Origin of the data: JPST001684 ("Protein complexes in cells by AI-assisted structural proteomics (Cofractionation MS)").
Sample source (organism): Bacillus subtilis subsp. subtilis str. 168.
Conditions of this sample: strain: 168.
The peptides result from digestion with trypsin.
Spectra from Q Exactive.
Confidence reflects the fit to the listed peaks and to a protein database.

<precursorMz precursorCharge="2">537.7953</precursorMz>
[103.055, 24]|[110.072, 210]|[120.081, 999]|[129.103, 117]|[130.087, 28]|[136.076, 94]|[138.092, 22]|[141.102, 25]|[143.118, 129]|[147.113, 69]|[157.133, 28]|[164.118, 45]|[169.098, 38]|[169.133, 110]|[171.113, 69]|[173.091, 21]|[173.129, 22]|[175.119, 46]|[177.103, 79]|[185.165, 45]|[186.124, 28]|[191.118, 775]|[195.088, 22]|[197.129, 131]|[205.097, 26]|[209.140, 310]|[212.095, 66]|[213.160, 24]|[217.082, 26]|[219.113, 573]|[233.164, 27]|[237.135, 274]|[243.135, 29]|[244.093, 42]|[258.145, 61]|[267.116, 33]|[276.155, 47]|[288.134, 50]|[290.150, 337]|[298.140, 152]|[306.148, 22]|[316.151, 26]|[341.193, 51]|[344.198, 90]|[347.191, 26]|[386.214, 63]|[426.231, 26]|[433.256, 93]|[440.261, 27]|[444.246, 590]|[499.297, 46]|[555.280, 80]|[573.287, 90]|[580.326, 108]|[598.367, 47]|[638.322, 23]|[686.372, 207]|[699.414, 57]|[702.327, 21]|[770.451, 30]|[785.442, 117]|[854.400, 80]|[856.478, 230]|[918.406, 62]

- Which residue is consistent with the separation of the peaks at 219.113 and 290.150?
  It works out to 71.037, which fits alanine (A) (residue mass 71.037).

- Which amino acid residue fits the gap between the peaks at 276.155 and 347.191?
  The separation is 71.036, consistent with alanine (A) at residue mass 71.037.

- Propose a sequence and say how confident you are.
  AFAVIEPAEK 0.99

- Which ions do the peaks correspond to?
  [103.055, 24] [?]|[110.072, 210] [?]|[120.081, 999] [F immonium]|[129.103, 117] [y1-18]|[130.087, 28] [y1-17]|[136.076, 94] [?]|[138.092, 22] [?]|[141.102, 25] [int PA-28]|[143.118, 129] [int AV-28]|[147.113, 69] [y1]|[157.133, 28] [?]|[164.118, 45] [?]|[169.098, 38] [int PA]|[169.133, 110] [?]|[171.113, 69] [int AV]|[173.091, 21] [?]|[173.129, 22] [?]|[175.119, 46] [?]|[177.103, 79] [?]|[185.165, 45] [int VI-28]|[186.124, 28] [?]|[191.118, 775] [a2]|[195.088, 22] [?]|[197.129, 131] [?]|[205.097, 26] [?]|[209.140, 310] [?]|[212.095, 66] [?]|[213.160, 24] [int VI]|[217.082, 26] [?]|[219.113, 573] [b2]|[233.164, 27] [?]|[237.135, 274] [?]|[243.135, 29] [int IE]|[244.093, 42] [?]|[258.145, 61] [y2-18]|[267.116, 33] [?]|[276.155, 47] [y2]|[288.134, 50] [?]|[290.150, 337] [b3]|[298.140, 152] [int EPA]|[306.148, 22] [?]|[316.151, 26] [?]|[341.193, 51] [?]|[344.198, 90] [?]|[347.191, 26] [y3]|[386.214, 63] [?]|[426.231, 26] [y4-18]|[433.256, 93] [?]|[440.261, 27] [?]|[444.246, 590] [y4]|[499.297, 46] [?]|[555.280, 80] [y5-18]|[573.287, 90] [y5]|[580.326, 108] [?]|[598.367, 47] [?]|[638.322, 23] [?]|[686.372, 207] [y6]|[699.414, 57] [?]|[702.327, 21] [?]|[770.451, 30] [?]|[785.442, 117] [y7]|[854.400, 80] [?]|[856.478, 230] [y8]|[918.406, 62] [?]